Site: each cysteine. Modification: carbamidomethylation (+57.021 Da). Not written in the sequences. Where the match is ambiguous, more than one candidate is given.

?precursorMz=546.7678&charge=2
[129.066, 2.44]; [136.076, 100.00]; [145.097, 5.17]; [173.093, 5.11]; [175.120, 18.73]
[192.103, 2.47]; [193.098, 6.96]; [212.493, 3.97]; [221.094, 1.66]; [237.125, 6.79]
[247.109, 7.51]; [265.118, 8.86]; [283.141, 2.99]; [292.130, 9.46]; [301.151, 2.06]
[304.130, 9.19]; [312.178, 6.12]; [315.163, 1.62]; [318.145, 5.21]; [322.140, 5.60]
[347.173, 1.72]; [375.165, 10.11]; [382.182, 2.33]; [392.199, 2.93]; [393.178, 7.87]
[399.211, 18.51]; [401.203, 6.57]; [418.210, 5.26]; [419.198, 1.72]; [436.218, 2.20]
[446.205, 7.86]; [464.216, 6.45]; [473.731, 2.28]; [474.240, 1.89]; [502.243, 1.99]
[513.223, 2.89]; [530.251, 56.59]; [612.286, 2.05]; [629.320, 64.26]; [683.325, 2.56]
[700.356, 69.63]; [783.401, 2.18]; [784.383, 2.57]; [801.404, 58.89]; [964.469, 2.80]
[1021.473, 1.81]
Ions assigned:
| m/z | ion |
|---|---|
| 175.12 | y1+ |
| 312.18 | y2+ |
| 399.21 | y3+ |
| 530.25 | y4+ |
| 629.32 | y5+ |
| 315.16 | y5++ |
| 700.36 | y6+ |
| 801.40 | y7+ |
| 401.20 | y7++ |
| 964.47 | y8+ |
| 129.07 | b2+ |
| 292.13 | b3+ |
| 393.18 | b4+ |
| 464.22 | b5+ |
| 382.18 | y3-NH3+ |
| 513.22 | y4-NH3+ |
| 683.33 | y6-NH3+ |
| 783.40 | y7-H2O+ |
| 784.38 | y7-NH3+ |
| 392.20 | y7-H2O++ |
| 473.73 | y8-H2O++ |
| 502.24 | y9-H2O++ |
| 375.17 | b4-H2O+ |
| 446.21 | b5-H2O+ |
| 436.22 | a5+ |
| 145.10 | int. TA-CO |
| 173.09 | int. TA |
| 193.10 | int. GY-CO |
| 221.09 | int. GY |
| 237.13 | int. YT-CO |
| 247.11 | int. YT-H2O |
| 265.12 | int. YT |
| 304.13 | int. GYT-H2O |
| 322.14 | int. GYT |
| 136.08 | immonium Y |
Assignment: AGYTAVMSHR
Match confidence: secure
Chemical formula: C46H73N15O14S
Calculated mass: 1091.5182 Da
Precursor error: +2.6 ppm
Intensity explained: 94%
Backbone bonds with an ion: 8 of 9
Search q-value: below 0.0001
Protein: Enolase (eno, Q57D07)
Location: 356-365
Taxon: Brucella abortus
Measured neutral mass: 1091.521 Da
Stretches of unproven order: A1-G2

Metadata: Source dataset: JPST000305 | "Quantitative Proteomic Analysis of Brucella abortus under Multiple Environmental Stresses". organism=Brucella abortus. Digestion enzyme: trypsin. Which instrument? Q Exactive.